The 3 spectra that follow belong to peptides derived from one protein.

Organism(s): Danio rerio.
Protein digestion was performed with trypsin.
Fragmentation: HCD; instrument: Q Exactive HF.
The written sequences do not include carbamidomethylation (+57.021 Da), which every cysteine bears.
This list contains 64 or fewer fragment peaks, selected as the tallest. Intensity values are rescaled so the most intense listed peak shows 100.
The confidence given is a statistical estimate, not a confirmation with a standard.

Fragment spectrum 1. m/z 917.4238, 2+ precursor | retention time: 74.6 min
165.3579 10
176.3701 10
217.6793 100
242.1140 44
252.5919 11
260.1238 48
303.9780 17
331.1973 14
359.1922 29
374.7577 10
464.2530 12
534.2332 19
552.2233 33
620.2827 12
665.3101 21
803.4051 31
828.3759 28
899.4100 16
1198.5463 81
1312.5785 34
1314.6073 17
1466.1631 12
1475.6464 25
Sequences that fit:
1) TSAVYNPCIYICMNK 0.99
Peak identities: 242.1140 is b(3)-H2O, 260.1238 is b(3), 331.1973 is a(4), 359.1922 is b(4), 552.2233 is y(4), 665.3101 is y(5), 828.3759 is y(6), 1198.5463 is y(9), 1312.5785 is y(10), 1475.6464 is y(11)

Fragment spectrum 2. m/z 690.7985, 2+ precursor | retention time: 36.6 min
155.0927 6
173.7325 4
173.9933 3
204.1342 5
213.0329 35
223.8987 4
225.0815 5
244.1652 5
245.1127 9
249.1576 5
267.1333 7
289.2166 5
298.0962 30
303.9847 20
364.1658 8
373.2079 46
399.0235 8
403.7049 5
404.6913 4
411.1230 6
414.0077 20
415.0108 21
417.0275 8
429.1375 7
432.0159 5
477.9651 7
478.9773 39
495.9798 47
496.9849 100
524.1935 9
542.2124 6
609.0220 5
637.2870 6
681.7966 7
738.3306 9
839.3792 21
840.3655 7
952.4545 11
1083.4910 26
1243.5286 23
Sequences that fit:
1) HCMITTLCCGK 0.99
Peak identities: 204.1342 is y(2), 298.0962 is b(2), 364.1658 is y(3), 411.1230 is b(3)-H2O, 429.1375 is b(3), 524.1935 is y(4), 542.2124 is b(4), 637.2870 is y(5), 681.7966 is p-H2O++, 738.3306 is y(6), 839.3792 is y(7), 952.4545 is y(8), 1083.4910 is y(9), 1243.5286 is y(10)

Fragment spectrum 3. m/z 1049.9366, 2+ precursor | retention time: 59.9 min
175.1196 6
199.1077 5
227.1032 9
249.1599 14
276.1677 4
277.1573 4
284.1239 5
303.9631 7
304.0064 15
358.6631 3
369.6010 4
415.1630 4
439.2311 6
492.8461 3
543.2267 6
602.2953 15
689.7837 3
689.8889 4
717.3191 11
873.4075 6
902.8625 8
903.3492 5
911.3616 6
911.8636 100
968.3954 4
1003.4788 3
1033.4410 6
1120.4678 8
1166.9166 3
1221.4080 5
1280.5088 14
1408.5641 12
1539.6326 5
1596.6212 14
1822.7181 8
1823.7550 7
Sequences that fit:
1) YIPEGMQCSCGVDYYTR 0.99
Peak identities: 175.1196 is y(1), 199.1077 is internal-PE-CO, 227.1032 is internal-PE, 249.1599 is a(2), 276.1677 is y(2), 277.1573 is b(2), 284.1239 is internal-PEG, 415.1630 is internal-PEGM, 439.2311 is y(3), 543.2267 is internal-PEGMQ, 602.2953 is y(4), 717.3191 is y(5), 873.4075 is y(7), 902.8625 is y(15)-H2O++, 903.3492 is y(15)-NH3++, 911.8636 is y(15)++, 968.3954 is y(16)++, 1033.4410 is y(8), 1120.4678 is y(9), 1280.5088 is y(10), 1408.5641 is y(11), 1596.6212 is y(13), 1822.7181 is y(15)

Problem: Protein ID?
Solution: Rhodopsin (rho, P35359).

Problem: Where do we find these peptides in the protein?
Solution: YIPEGMQCSCGVDYYTR (178-194), TSAVYNPCIYICMNK (297-311), HCMITTLCCGK (315-325).

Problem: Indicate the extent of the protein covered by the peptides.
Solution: 43 of 354 amino acid residues (12%).